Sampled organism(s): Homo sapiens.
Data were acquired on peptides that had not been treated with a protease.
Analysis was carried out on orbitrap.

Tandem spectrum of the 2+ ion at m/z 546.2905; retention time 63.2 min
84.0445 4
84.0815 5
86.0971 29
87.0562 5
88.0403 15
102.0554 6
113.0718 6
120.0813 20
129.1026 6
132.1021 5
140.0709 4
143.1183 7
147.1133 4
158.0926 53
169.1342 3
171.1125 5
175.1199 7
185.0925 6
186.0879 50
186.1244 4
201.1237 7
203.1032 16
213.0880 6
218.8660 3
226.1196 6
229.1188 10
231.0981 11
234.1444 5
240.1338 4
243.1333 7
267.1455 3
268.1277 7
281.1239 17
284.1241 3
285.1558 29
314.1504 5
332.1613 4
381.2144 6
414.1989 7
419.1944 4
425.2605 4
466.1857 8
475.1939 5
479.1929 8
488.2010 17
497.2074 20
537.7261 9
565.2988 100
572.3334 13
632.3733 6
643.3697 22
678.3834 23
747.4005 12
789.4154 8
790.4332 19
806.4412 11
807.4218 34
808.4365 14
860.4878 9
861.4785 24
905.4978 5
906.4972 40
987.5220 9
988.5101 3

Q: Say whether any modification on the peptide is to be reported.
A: No, there is none to report.

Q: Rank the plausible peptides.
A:
1. NAVEIPSFSK: high, 99%

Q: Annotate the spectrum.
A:
- 147.1133: y1
- 234.1444: y2
- 381.2144: y3
- 565.2988: y5
- 678.3834: y6
- 807.4218: y7
- 906.4972: y8
- 186.0879: b2
- 285.1558: b3
- 414.1989: b4
- 129.1026: y1-H2O
- 789.4154: y7-H2O
- 267.1455: b3-H2O
- 268.1277: b3-NH3
- 87.0562: a1
- 158.0926: a2
- 143.1183: AV-CO internal
- 171.1125: AV internal
- 185.0925: PS internal
- 201.1237: VE-CO internal
- 229.1188: VE internal
- 243.1333: EI internal
- 314.1504: PSF-H2O internal
- 332.1613: PSF internal
- 419.1944: PSFS internal
- 84.0445: imm E-H2O
- 84.0815: imm K-NH3
- 86.0971: imm L/I
- 102.0554: imm E
- 120.0813: imm F

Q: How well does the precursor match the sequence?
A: The m/z should be 546.2902 in theory, so the error is +0.5 ppm.

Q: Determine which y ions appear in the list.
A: y1, y2, y3, y5, y6, y7 and y8.